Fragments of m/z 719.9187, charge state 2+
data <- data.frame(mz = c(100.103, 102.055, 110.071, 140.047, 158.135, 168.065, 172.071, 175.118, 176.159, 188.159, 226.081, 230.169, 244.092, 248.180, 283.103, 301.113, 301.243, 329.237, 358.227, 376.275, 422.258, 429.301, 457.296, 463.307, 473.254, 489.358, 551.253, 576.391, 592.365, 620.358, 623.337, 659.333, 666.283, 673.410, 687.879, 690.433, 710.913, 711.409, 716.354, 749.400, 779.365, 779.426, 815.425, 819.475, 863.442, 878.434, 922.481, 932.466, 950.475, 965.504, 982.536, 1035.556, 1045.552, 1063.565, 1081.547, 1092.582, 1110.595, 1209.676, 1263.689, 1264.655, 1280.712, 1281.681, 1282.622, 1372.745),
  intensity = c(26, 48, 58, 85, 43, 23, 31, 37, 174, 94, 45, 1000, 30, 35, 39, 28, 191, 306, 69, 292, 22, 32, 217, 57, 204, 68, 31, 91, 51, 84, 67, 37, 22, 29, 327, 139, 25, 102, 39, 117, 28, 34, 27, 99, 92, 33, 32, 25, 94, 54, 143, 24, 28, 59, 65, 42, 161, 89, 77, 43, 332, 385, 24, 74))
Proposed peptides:
1. (tmt)-VQYENSLK(tmt) (very strong)
Modified residues: a TMT 6/10/11-plex tag on the N-terminus and a TMT 6/10/11-plex tag on K8 | Mass error: -0.3 ppm | Matched intensity: 56% | Cleavages seen: 7 of 7 | Species: Nematostella vectensis | Order taken from the database: none
Fragment matches: 376.28 -> y1 | 489.36 -> y2 | 576.39 -> y3 | 690.43 -> y4 | 819.48 -> y5 | 982.54 -> y6 | 1110.60 -> y7 | 329.24 -> b1 | 457.30 -> b2 | 620.36 -> b3 | 749.40 -> b4 | 863.44 -> b5 | 950.48 -> b6 | 1063.57 -> b7 | 673.41 -> y4-NH3 | 965.50 -> y6-NH3 | 1092.58 -> y7-H2O | 932.47 -> b6-H2O | 1045.55 -> b7-H2O | 301.24 -> a1 | 429.30 -> a2 | 592.37 -> a3 | 922.48 -> a6 | 710.91 -> prec-H2O++ | 711.41 -> prec-NH3++ | 102.06 -> Imm-E | 230.17 -> cleaved tag

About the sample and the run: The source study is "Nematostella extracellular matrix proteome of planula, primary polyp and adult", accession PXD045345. The sample was prepared from Nematostella vectensis. Recorded for this sample: material: decellularized mesoglea (extracellular matrix). Digestion of the proteins employed trypsin. Instrument | Q Exactive.